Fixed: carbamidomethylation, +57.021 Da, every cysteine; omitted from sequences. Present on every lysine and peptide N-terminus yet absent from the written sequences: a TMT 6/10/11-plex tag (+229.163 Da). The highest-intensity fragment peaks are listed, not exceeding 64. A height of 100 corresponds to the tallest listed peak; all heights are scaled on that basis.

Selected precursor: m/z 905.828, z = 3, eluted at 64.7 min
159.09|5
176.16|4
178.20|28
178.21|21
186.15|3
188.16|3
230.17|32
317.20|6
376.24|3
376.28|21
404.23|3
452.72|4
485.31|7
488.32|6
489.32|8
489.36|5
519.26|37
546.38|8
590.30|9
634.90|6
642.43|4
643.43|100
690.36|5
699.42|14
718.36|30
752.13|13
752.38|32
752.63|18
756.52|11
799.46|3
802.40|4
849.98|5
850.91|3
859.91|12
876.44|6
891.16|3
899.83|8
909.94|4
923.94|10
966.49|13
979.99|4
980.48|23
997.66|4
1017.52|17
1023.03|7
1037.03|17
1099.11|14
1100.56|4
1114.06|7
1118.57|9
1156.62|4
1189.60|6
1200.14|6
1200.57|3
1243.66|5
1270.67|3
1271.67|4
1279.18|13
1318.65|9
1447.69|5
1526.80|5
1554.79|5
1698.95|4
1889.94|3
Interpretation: SSDAQWLTAEERDQLIPGLK
Estimated confidence: confident, 99%
Modifications: only the fixed ones | Calculated monoisotopic mass: 2714.4645 Da | Explained intensity: 67% | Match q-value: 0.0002 | Neutral mass: 2714.462 Da | Residues whose order the peaks leave open: W6-L7
Fragment matches: 159.09 imm(W), 230.17 cleaved tag, 317.20 b1, 376.24 a2, 376.28 y1, 404.23 b2, 489.36 y2, 519.26 b3, 546.38 y3, 590.30 b4, 634.90 y9^2, 643.43 y4, 690.36 a5, 699.42 y10^2, 718.36 b5, 756.52 y5, 799.46 y12^2, 802.40 b12^2, 849.98 y13^2, 850.91 b13-18^2, 859.91 b13^2, 899.83 p-18^3, 923.94 b14^2, 980.48 b15^2, 997.66 y7, 1017.52 b7, 1037.03 b16^2, 1099.11 y17^2, 1100.56 b8-18, 1114.06 b18^2, 1118.57 b8, 1156.62 y18^2, 1189.60 b9, 1200.14 y19^2, 1318.65 b10, 1447.69 b11, 1698.95 y13

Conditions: The sample was obtained from Mus musculus. The sample: run type: fraction series; material: liver; genotype: Hlcs floxed; time: 24 h fasted; tmt mix: eGFP-injected control and iCre-injected Hlcs liver knockout; fraction: 4. The proteins were cleaved with trypsin. Mass spectrometer Orbitrap Fusion Lumos, fragmentation HCD.